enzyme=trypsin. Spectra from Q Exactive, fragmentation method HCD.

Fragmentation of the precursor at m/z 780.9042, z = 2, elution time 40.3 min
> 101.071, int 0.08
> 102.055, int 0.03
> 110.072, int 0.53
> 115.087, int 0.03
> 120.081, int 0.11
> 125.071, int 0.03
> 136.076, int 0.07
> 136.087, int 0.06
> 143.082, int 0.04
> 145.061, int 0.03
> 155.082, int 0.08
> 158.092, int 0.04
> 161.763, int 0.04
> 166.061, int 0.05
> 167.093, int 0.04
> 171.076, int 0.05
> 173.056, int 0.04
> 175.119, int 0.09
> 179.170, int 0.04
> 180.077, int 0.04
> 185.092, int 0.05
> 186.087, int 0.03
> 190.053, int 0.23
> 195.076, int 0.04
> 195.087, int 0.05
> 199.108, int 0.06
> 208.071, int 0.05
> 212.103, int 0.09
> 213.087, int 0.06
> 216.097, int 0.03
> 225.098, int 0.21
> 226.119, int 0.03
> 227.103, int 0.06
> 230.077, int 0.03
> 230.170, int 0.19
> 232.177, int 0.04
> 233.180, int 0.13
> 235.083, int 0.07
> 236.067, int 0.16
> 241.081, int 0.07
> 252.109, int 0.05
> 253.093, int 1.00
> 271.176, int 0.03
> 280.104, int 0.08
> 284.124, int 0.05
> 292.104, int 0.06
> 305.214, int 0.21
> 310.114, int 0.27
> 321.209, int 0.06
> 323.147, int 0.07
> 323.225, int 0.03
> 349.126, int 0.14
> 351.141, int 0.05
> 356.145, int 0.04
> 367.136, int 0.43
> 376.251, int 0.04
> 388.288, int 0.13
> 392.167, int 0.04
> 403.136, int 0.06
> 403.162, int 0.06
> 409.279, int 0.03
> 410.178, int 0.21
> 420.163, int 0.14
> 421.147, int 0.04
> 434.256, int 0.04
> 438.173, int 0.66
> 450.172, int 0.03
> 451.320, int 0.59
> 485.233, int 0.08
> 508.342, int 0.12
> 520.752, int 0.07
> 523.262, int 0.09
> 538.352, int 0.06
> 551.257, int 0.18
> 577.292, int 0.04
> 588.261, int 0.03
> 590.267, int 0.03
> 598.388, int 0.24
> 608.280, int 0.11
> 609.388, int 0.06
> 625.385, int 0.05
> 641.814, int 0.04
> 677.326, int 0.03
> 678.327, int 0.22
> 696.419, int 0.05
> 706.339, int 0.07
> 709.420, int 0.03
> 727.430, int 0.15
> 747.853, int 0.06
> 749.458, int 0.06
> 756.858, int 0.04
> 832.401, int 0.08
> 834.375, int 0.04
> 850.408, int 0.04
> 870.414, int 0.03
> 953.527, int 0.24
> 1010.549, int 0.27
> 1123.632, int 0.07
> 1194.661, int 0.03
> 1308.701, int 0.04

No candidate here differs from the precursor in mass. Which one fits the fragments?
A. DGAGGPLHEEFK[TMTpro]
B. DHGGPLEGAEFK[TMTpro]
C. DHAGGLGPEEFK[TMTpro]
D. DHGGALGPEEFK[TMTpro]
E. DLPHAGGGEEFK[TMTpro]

Choose D, DHGGALGPEEFK[TMTpro].

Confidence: firm
What each peak is: {"b2": 253.093, "b5": 438.173, "y1": 451.320, "immonium H": 110.072, "b4": 367.136, "y6": 1010.549, "b3": 310.114, "y2": 598.388, "y5": 953.527, "a2": 225.098, "whole tag": 305.214, "a5": 410.178, "b6": 551.257, "y3": 727.430, "b5-H2O": 420.163, "b4-H2O": 349.126, "immonium F": 120.081, "b7": 608.280, "a6": 523.262, "internal GP": 155.082, "internal HGGA": 323.147, "y7": 1123.632, "b2-H2O": 235.083, "internal PE": 227.103, "b3-H2O": 292.104, "internal PE-CO": 199.108, "internal HGG": 252.109, "internal HG": 195.087, "internal GPE": 284.124, "y10": 1308.701, "internal PEE": 356.145, "b9": 834.375, "internal HG-CO": 167.093, "immonium E": 102.055, "y3-H2O": 709.420, "internal GGA": 186.087, "y8": 1194.661, "b7-H2O": 590.267}